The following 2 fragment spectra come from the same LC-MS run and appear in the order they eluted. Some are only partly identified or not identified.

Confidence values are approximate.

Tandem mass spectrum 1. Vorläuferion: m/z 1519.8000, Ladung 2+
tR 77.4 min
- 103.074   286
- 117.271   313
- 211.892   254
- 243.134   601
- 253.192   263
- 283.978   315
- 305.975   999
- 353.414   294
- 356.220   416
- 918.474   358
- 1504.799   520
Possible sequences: {"EILFSVDSSINQSIGGVILFHETLYQK at M+1": "50%", "EILFSVDSSIN[Deamidated]QSIGGVILFHETLYQK": "5%"}
A deamidated peptide is hard to tell from a heavier isotope of the unmodified one.
Matched peaks, assuming the first:
ion	m/z
b2+	243.134
y13+	1504.799
b3+	356.220
y7+	918.474

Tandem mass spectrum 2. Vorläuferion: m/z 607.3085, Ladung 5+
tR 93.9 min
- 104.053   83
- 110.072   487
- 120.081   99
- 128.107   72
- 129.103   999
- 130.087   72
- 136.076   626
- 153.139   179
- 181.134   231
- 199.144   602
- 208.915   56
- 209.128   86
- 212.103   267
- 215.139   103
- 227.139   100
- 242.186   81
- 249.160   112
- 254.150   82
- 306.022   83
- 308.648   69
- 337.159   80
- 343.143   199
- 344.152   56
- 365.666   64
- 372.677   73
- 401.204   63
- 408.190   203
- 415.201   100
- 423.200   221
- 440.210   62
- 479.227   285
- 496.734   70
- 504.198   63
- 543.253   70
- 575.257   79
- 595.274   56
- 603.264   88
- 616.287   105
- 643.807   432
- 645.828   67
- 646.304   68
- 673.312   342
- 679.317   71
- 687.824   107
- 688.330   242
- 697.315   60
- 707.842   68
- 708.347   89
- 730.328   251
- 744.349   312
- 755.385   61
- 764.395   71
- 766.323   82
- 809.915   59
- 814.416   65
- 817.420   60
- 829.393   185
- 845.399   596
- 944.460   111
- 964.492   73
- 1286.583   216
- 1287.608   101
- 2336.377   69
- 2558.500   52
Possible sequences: {"[Acetyl]-ALNDHHVYLEGTLLKPNMVTAGHAC[Carbamidomethyl]TK": "90%"}
PTMs: acetylation on the N-terminus and carbamidomethylation on C25; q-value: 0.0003
Matched peaks:
ion	m/z
y1-H2O+	129.103
Imm-Y	136.076
a2+	199.144
y8+	845.399
Imm-H	110.072
y12++	643.807
y6+	673.312
y7+	744.349
y4+	479.227
int(PN)	212.103
b6+	730.328
y8++	423.200
y12+	1286.583
y3+	408.190
int(PNM)	343.143
b7+	829.393
y9+	944.460
b12-H2O++	687.824
y5+	616.287
int(TL)	215.139
b2+	227.139
b7++	415.201
y13++ M+1	708.347
b2-H2O+	209.128
Imm-M	104.053
int(LK)	242.186
y6++	337.159
b5-H2O+	575.257
y18++	964.492
y7++	372.677
y1-NH3+	130.087
y14++	764.395
b8++	496.734
y5++	308.648
b11++	646.304
y13++	707.842
b6++	365.666
int(NDHH)	504.198
int(LEGT)	401.204
y14-H2O++	755.385
b14++	809.915
y11++	595.274

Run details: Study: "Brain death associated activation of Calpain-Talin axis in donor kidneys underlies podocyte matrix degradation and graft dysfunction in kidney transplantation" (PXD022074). Sample source (organism): Homo sapiens. Recorded for this sample: run type: fraction series; material: kidney cortex biopsy, pooled; fraction: gel slice 15. Digestion: trypsin. The experiment used Q Exactive HF as its mass spectrometer.